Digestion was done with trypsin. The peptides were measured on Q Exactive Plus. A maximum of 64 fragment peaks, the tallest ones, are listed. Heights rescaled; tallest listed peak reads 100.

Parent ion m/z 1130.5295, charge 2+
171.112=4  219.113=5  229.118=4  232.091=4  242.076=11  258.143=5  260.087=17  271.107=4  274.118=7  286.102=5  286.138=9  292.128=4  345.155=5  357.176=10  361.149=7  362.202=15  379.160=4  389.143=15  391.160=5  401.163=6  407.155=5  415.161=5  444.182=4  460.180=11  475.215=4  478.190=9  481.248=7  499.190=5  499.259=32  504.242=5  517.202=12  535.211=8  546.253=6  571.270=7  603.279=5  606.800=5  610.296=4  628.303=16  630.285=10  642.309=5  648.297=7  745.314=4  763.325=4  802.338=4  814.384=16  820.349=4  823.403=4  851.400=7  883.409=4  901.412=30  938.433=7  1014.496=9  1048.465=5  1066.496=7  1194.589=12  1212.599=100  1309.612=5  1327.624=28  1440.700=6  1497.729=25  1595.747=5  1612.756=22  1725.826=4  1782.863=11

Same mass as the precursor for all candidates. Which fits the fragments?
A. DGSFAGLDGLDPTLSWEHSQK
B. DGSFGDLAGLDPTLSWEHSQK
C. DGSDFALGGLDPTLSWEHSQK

A, namely DGSFAGLDGLDPTLSWEHSQK. Matched b and y ion counts: 22 for A, 16 for B and 15 for C.

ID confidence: 99%
Peak annotations: 171.112 is internal GL, 219.113 is internal FA, 229.118 is internal LD, 232.091 is a3, 242.076 is b3-H2O, 258.143 is y2-NH3, 260.087 is b3, 274.118 is internal SW, 286.138 is internal GLD, 292.128 is internal GSF, 357.176 is internal AGLD, 362.202 is y3, 379.160 is a4, 389.143 is b4-H2O, 401.163 is internal DGLD, 407.155 is b4, 460.180 is b5-H2O, 478.190 is b5, 481.248 is y4-H2O, 499.259 is y4, 517.202 is b6-H2O, 535.211 is b6, 606.800 is y10^2, 610.296 is y5-H2O, 628.303 is y5, 630.285 is b7-H2O, 648.297 is b7, 745.314 is b8-H2O, 763.325 is b8, 802.338 is b9-H2O, 814.384 is y6, 820.349 is b9, 883.409 is y7-H2O, 901.412 is y7, 1014.496 is y8, 1048.465 is b11, 1194.589 is y10-H2O, 1212.599 is y10, 1309.612 is y11-H2O, 1327.624 is y11, 1440.700 is y12, 1497.729 is y13, 1612.756 is y14, 1725.826 is y15, 1782.863 is y16